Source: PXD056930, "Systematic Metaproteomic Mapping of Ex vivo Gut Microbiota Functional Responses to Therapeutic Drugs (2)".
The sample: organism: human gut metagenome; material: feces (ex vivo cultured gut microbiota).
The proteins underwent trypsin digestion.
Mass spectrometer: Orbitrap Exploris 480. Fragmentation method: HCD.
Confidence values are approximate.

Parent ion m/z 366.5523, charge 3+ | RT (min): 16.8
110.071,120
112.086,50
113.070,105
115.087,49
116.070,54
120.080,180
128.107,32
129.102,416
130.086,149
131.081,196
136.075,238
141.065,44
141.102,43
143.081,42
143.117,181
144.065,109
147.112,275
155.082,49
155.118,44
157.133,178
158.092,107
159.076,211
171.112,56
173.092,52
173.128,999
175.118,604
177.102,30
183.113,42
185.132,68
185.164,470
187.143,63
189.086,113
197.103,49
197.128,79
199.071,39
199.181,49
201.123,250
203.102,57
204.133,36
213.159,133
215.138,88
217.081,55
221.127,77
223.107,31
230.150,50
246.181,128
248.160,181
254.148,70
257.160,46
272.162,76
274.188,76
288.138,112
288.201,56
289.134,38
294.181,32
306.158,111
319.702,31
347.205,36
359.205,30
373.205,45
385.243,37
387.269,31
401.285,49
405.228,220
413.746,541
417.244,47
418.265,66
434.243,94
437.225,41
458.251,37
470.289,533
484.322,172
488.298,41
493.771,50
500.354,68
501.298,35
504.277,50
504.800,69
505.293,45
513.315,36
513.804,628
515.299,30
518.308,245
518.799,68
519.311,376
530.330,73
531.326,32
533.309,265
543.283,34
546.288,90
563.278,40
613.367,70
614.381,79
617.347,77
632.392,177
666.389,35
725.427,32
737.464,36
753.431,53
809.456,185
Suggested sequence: ASIGREPIVR
Certainty: high
Close rivals: nothing close
PTMs: none | Theoretical neutral mass: 1096.6353 Da | Precursor mass error: -0.2 ppm | Matched intensity: 30% | Bond coverage: 8 of 9 | Precursor neutral mass: 1096.635 Da | Residues whose order the peaks leave open: G4-R5
Peaks accounted for:
112.086: imm R-NH3
131.081: a2
141.065: b2-H2O
158.092: y1-NH3
159.076: b2
175.118: y1
254.148: b3-H2O
257.160: y2-NH3
272.162: b3
274.188: y2
387.269: y3
413.746: y7++
470.289: y8++
484.322: y4
504.800: y9-H2O++
505.293: y9-NH3++
513.804: y9++
613.367: y5
809.456: y7-NH3